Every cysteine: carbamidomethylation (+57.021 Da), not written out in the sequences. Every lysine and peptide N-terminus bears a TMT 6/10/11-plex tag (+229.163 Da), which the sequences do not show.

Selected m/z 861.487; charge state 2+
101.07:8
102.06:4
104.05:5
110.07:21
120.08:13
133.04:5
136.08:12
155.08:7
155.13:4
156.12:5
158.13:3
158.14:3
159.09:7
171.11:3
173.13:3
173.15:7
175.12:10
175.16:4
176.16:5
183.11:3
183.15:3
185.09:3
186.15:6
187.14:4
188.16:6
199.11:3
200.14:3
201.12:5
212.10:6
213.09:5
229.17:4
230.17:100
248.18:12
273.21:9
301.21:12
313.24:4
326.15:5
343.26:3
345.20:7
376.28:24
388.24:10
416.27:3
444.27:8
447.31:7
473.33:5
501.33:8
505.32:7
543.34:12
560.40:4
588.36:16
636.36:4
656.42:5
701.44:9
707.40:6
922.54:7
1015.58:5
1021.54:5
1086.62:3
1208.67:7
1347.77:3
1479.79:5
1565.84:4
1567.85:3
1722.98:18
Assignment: ASLSLWQAMEK
Match probability: 99%
Cleavages seen: 9 of 10 | Source protein: Epiplakin (EPPK1, P58107)
Fragment ions:
- 101.07: imm. Q
- 102.06: imm. E
- 104.05: imm. M
- 159.09: imm. W
- 230.17: intact tag
- 273.21: a1
- 301.21: b1
- 376.28: y1
- 388.24: b2
- 473.33: a3
- 501.33: b3
- 505.32: y2
- 588.36: b4
- 636.36: y3
- 701.44: b5
- 707.40: y4
- 1015.58: b7
- 1021.54: y6
- 1086.62: b8

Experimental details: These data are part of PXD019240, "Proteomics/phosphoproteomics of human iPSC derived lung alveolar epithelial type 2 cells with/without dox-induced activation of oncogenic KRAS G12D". The sample was taken from Homo sapiens. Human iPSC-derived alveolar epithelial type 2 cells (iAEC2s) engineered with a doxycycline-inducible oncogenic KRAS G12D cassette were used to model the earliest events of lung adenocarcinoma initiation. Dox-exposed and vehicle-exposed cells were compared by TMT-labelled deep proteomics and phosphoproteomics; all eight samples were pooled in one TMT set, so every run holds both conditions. The sample: strain: iPSC line with NKX2-1 GFP and SFTPC tdTomato reporters; material: iPSC-derived alveolar epithelial type 2 cells; genotype: doxycycline-inducible KRAS G12D in AAVS1; extract: whole proteome; tmt mix: doxycycline vs vehicle. Digestion of the proteins employed trypsin. Instrument: Q Exactive HF-X. Charge deconvolution was applied to those fragments whose charge was readable.